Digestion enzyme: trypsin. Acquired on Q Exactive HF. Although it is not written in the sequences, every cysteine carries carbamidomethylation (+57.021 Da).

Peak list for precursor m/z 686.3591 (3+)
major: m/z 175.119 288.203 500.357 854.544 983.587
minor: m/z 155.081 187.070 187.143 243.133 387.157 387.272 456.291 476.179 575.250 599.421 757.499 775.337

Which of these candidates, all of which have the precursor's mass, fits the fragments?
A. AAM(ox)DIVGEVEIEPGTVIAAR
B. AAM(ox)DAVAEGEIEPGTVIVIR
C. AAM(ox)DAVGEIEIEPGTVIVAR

AAM(ox)DAVAEGEIEPGTVIVIR, labeled B. Per candidate, the matched b and y ions number 1 for A, 11 for B and 3 for C.

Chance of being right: 99%
Annotated peaks: 155.081 is internal PG, 175.119 is y1, 187.070 is internal DA, 243.133 is internal EI, 288.203 is y2, 387.272 is y3, 476.179 is b5, 500.357 is y4, 575.250 is b6, 599.421 is y5, 757.499 is y7, 775.337 is b8, 854.544 is y8, 983.587 is y9